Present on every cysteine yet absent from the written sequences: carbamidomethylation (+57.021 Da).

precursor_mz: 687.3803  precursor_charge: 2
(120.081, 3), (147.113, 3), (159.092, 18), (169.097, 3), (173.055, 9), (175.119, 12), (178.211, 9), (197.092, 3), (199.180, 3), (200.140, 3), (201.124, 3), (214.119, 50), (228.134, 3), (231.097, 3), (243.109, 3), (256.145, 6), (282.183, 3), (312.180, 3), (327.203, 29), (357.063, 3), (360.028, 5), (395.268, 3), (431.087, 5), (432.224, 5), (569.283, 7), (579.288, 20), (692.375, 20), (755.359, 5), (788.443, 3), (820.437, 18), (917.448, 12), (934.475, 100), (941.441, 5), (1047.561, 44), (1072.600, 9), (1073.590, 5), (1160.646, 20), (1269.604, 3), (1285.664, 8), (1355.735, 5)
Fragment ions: 120.081: immonium F | 175.119: y1 | 197.092: b2-NH3 | 200.140: internal NL-CO | 214.119: b2 | 228.134: internal NL | 243.109: internal NQ | 327.203: b3 | 432.224: y3 | 579.288: y4 | 692.375: y5 | 820.437: y6 | 917.448: y7-NH3 | 934.475: y7 | 1047.561: y8 | 1160.646: y9
Peptide candidates: {"VNLINQIFQER": "high, 99%"}
Molecular formula: C61H100N18O18 | Matched intensity: 73% | Bonds covered: 8 of 10 | Source protein: RalA-binding protein 1 isoform X1 (LOC113499180, A0A7E5W403) | Location: 664-674 | Protein's organism: Trichoplusia ni | Neutral mass: 1372.746 Da | Order taken from the database: V1-N2, Q9-E10

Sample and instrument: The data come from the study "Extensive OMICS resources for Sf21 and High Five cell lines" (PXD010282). The study's record names Spodoptera frugiperda and Trichoplusia ni. The sample: strain: High Five; material: cells; extract: tryptic peptides, high pH reversed-phase prefractionated; method: MaxQuant Andromeda peak list, HCD FTMS. Proteins were subjected to digestion with trypsin. Where isotope peaks gave a fragment's charge, it was converted to its singly charged m/z.